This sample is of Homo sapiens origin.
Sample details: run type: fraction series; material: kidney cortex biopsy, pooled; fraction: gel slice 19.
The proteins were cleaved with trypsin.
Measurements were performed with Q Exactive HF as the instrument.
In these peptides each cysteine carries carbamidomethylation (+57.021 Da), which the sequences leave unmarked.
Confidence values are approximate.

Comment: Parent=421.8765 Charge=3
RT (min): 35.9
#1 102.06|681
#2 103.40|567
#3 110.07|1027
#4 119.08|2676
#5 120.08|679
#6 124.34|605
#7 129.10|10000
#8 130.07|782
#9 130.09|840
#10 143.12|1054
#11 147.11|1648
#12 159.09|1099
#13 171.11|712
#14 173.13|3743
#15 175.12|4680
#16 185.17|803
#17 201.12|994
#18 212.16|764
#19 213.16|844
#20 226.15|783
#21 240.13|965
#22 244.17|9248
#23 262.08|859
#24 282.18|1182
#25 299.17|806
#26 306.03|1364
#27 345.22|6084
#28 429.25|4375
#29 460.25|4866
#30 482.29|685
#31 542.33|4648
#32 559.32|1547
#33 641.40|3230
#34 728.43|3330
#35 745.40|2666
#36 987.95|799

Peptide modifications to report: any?
Modifications to report: none.

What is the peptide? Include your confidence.
TCEKWVDGIR - very strong

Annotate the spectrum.
345.22 = y3; 460.25 = y4; 175.12 = y1; 745.40 = y6; 559.32 = y5; 159.09 = imm W; 262.08 = b2; 102.06 = imm E

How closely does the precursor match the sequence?
Taking 421.8765 as the calculated m/z, the error equals -0.1 ppm.

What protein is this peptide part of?
Serine hydrolase BPHL (BPHL, Q86WA6), residues 205 to 214.

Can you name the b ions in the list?
b2.